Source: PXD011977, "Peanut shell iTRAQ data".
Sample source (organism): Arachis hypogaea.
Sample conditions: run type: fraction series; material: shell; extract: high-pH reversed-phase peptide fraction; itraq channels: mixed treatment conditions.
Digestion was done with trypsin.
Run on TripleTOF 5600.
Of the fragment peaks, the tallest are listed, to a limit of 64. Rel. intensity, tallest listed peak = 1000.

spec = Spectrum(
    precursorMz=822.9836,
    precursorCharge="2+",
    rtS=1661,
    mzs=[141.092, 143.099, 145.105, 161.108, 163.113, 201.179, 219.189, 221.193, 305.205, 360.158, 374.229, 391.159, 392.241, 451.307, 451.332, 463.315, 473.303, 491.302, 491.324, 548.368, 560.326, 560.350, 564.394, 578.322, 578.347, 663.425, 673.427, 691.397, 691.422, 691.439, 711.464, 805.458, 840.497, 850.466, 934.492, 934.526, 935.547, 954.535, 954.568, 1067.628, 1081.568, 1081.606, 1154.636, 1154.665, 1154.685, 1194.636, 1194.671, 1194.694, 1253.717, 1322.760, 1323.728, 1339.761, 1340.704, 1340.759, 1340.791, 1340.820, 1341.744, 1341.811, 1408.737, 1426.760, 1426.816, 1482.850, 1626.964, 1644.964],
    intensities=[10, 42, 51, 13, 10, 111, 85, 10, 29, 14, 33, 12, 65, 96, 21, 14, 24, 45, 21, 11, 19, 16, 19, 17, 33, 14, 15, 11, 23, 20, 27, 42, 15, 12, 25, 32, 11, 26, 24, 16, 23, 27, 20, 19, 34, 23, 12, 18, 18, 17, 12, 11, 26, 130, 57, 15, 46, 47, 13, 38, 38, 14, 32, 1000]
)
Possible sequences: {"[iTRAQ8plex]-SVSINEFLK[iTRAQ8plex]": 0.90}
Modified residues: an iTRAQ 8-plex tag on the N-terminus and an iTRAQ 8-plex tag on K9
Calculated monoisotopic mass: 1643.9708 Da
Intensity explained: 57%
Cleavages seen: 8 of 8
Order not fixed by the main ion series: none
Labelled peaks: 451.31 = y1 +K[iTRAQ8plex]; 564.39 = y2 +L; 711.46 = y3 +F; 840.50 = y4 +E; 954.57 = y5 +N; 1067.63 = y6 +I; 1154.67 = y7 +S; 1253.72 = y8 +V; 392.24 = b1 +[iTRAQ8plex]-S; 491.30 = b2 +V; 578.35 = b3 +S; 691.42 = b4 +I; 805.46 = b5 +N; 934.53 = b6 +E; 1081.57 = b7 +F; 1194.67 = b8 +L; 473.30 = b2-H2O; 560.33 = b3-H2O; 673.43 = b4-H2O; 463.32 = a2; 663.43 = a4; 1644.96 = precursor